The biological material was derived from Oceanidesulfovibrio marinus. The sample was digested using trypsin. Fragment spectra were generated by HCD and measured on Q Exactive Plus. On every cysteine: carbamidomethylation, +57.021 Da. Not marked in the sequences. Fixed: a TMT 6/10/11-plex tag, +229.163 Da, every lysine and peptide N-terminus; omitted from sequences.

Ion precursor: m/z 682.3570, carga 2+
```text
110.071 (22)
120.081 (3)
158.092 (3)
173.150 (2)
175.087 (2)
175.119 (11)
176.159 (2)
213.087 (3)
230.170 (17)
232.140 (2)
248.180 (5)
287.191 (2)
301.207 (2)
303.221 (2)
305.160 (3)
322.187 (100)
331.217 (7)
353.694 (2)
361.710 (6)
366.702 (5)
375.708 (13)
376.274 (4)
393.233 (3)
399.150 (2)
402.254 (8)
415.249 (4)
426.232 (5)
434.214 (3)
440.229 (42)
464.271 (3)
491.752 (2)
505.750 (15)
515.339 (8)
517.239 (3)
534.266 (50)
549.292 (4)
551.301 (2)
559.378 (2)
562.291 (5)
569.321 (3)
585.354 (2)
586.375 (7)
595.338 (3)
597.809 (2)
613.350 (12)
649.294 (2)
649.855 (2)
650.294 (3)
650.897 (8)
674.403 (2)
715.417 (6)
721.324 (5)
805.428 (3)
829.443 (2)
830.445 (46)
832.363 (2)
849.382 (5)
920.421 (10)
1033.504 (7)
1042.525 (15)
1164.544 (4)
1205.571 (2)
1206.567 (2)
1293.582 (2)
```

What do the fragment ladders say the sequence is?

Precursor: m/z 682.3570; charge: 2+; neutral mass: 1362.699 Da.

The y series is read from the C-terminus and starts from water plus a proton (19.018):
y1 175.119: +156.101 = R
y2 322.187: +147.068 = F
y4 534.266: +212.079 = possibly D + P (order not shown)
y5 649.294: +115.028 = D
y? 1033.504: +384.210 = a stretch of undetermined residues
From: last y ion; to: whole peptide (MH+); difference: 330.20 = T with the terminal +229.16

b series from the N-terminal end, starting value H+ (1.007):
b1 331.217: +330.210 = T with the terminal +229.16
b2 402.254: +71.037 = A
b3 515.339: +113.085 = L/I
b4 586.375: +71.036 = A
b5 715.417: +129.042 = E
b6 830.445: +115.028 = D
b8 1042.525: +212.080 = possibly D + P (order not shown)
Gap from the last b ion to MH+ - H2O: 303.17 = possibly F + R (order not shown)

Partial sequence: TALAED<212.080>FR. Any L could be I.

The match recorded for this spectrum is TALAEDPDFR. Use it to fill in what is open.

PD weighs 212.080, for the gap of 212.080.
The whole peptide comes to 1362.698 Da, against 1362.699 measured.

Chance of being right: 0.99
Peak assignments: 175.119 is y1; 322.187 is y2; 534.266 is y4; 649.294 is y5; 1033.504 is y9; 331.217 is b1; 402.254 is b2; 515.339 is b3; 586.375 is b4; 715.417 is b5; 830.445 is b6; 1042.525 is b8; 158.092 is y1-17; 305.160 is y2-17; 517.239 is y4-17; 303.221 is a1; 213.087 is int(DP); 120.081 is Imm-F; 230.170 is whole tag